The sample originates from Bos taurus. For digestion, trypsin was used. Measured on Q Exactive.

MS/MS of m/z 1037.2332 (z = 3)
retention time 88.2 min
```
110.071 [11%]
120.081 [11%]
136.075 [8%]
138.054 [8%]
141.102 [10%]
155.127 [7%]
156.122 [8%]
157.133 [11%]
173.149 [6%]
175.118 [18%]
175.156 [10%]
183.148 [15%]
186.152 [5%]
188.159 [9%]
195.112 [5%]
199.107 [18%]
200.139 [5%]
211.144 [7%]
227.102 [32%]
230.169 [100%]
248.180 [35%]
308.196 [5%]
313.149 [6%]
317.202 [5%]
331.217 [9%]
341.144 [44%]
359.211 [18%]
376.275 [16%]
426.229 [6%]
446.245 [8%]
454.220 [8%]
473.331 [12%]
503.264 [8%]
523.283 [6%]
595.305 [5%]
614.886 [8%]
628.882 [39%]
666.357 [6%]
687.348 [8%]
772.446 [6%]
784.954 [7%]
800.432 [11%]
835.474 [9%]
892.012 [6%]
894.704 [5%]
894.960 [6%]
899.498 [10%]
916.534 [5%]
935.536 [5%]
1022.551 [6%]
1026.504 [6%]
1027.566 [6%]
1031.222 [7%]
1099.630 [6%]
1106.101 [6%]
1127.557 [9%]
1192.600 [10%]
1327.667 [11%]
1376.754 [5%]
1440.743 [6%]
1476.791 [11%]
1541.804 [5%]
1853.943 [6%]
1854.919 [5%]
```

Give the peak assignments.
y1 175.118; y6 666.357; y9 1026.504; y10 1127.557; y12 1327.667; y13 1440.743; y14 1541.804; y17 1853.943; y18++ 1106.101; b1 359.211; b2 446.245; b3 503.264; b5 687.348; b6 800.432; b7 899.498; b8++ 628.882; b11++ 784.954; b12++ 835.474; b13++ 892.012; b14++ 935.536; a1 331.217; p-H2O+++ 1031.222; internal PSQ 313.149; Imm-F 120.081; tag ion 230.169

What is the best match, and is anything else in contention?
* (tmt)-ESGPSLVK(tmt)PSQTLSLTC(cam)TVSGFSLR [99%]

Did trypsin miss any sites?
None.

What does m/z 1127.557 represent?
The annotation at m/z 1127.557 is y10, which stands for the last 10 residues (TCTVSGFSLR), charge 1+.

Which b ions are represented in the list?
b1, b2, b3, b5, b6, b7, b8, b11, b12, b13 and b14.

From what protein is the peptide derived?
Ig heavy chain variable region (A0A6B9SDW5), residues 6 to 30.